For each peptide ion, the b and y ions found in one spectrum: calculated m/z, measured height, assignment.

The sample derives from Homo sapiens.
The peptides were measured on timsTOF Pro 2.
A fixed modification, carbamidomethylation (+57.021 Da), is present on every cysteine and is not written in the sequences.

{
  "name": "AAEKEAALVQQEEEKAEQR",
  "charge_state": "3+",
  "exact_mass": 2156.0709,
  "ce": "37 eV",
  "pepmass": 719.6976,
  "peak_mz": [303.178, 316.180, 400.219, 445.222, 503.257, 509.744, 529.262, 573.773, 600.299, 631.352, 637.802, 671.336, 687.336, 699.349, 743.878, 760.395, 779.397, 784.420, 814.916, 879.437, 883.488, 889.437, 943.484, 1008.006, 1011.547, 1018.480, 1139.605, 1146.539, 1274.597, 1397.691],
  "intensity": [24, 56, 76, 80, 75, 66, 68, 86, 9, 40, 62, 48, 57, 78, 55, 54, 75, 79, 56, 44, 59, 10, 100, 45, 58, 24, 26, 59, 30, 30],
  "label": ["y2", "y5²⁺", "b4", "y7²⁺", "y4", "y8²⁺", "b5", "y9²⁺", "b6", "y5", "y10²⁺", "b7", "y11²⁺", "b13²⁺", "y12²⁺", "y6", "y13²⁺", "b8", "y14²⁺", "y15²⁺", "b9", "y7", "y16²⁺", "y17²⁺", "b10", "y8", "b11", "y9", "y10", "b13"]
}

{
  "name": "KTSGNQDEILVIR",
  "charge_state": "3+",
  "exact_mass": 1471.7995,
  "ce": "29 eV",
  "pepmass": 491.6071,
  "peak_mz": [244.627, 288.203, 317.182, 374.203, 387.271, 430.691, 487.233, 488.246, 500.355, 613.440, 616.305, 731.332, 742.482, 857.509, 860.374, 973.458, 985.568, 1086.543],
  "intensity": [76, 31, 44, 87, 52, 61, 94, 56, 95, 79, 67, 100, 37, 39, 75, 14, 17, 14],
  "label": ["b5²⁺", "y2", "b3", "b4", "y3", "b8²⁺", "b9²⁺", "b5", "y4", "y5", "b6", "b7", "y6", "y7", "b8", "b9", "y8", "b10"]
}

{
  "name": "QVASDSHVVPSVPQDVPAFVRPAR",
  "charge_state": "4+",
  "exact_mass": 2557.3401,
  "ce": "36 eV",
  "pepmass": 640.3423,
  "peak_mz": [457.272, 506.806, 628.349, 676.875, 725.321, 816.484, 818.452, 867.986, 913.537, 917.520, 923.458, 1255.691],
  "intensity": [43, 58, 100, 61, 34, 33, 48, 98, 39, 31, 56, 38],
  "label": ["y8²⁺", "y9²⁺", "y11²⁺", "y12²⁺", "b7", "y7", "y15²⁺", "y16²⁺", "y8", "y17²⁺", "b9", "y11"]
}

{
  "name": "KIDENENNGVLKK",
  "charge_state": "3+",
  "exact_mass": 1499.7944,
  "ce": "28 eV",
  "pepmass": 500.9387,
  "peak_mz": [365.174, 388.292, 479.217, 487.360, 507.728, 508.280, 544.382, 600.299, 630.315, 658.425, 677.852, 686.857, 729.341, 772.468, 843.384, 1014.449, 1113.517],
  "intensity": [67, 44, 89, 63, 100, 98, 42, 76, 82, 84, 94, 82, 43, 49, 30, 48, 86],
  "label": ["b6²⁺", "y3", "b8²⁺", "y4", "b9²⁺", "y9²⁺", "y5", "b5", "y11²⁺", "y6", "b12²⁺", "y12²⁺", "b6", "y7", "b7", "b9", "b10"]
}

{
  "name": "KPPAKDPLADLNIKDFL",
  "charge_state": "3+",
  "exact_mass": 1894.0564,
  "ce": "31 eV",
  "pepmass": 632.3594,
  "peak_mz": [424.255, 459.774, 517.287, 522.292, 573.830, 581.329, 635.376, 637.367, 687.369, 687.393, 734.420, 749.419, 751.417, 751.440, 808.954, 835.462, 847.504, 862.503, 882.488, 883.988, 977.530, 1033.568, 1048.567, 1146.652, 1258.704, 1260.695, 1373.731],
  "intensity": [90, 76, 50, 61, 92, 51, 64, 100, 76, 97, 28, 68, 50, 38, 56, 46, 55, 51, 72, 47, 77, 47, 43, 29, 24, 28, 7],
  "label": ["b8²⁺", "b9²⁺", "b10²⁺", "y4", "b11²⁺", "y10²⁺", "y5", "b6", "y12²⁺", "b13²⁺", "b7", "y6", "y13²⁺", "b14²⁺", "b15²⁺", "y15²⁺", "b8", "y7", "b16²⁺", "y16²⁺", "y8", "b10", "y9", "b11", "y11", "b12", "y12"]
}

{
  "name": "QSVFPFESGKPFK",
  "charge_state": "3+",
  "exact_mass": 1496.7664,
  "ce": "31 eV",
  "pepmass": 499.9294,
  "peak_mz": [294.181, 315.166, 391.234, 462.235, 518.777, 519.329, 559.287, 576.350, 592.311, 663.382, 706.356, 792.425, 939.493, 1036.546],
  "intensity": [20, 5, 30, 34, 36, 32, 37, 25, 54, 40, 37, 100, 38, 23],
  "label": ["y2", "b3", "y3", "b4", "y9²⁺", "y4", "b5", "y5", "y10²⁺", "y6", "b6", "y7", "y8", "y9"]
}

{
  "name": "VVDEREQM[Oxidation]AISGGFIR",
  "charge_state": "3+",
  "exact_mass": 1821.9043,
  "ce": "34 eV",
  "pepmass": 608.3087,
  "peak_mz": [435.271, 492.293, 502.229, 548.284, 549.314, 599.315, 636.346, 728.357, 749.430, 755.378, 812.891, 820.468, 856.416, 862.425, 967.503, 1003.451, 1074.488, 1187.573],
  "intensity": [69, 32, 75, 67, 64, 81, 81, 43, 50, 62, 100, 9, 20, 48, 79, 31, 59, 29],
  "label": ["y3", "y4", "b8²⁺", "y10²⁺", "y5", "b5", "y6", "b6", "y7", "y13²⁺", "y14²⁺", "y8", "b7", "y15²⁺", "y9", "b8", "b9", "b10"]
}

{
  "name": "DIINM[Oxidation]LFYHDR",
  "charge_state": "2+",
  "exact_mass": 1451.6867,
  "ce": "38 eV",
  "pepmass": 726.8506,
  "peak_mz": [590.268, 737.337, 863.433, 1111.499, 1163.555, 1224.583],
  "intensity": [63, 100, 31, 41, 35, 26],
  "label": ["y4", "y5", "b7", "y8", "b9", "y9"]
}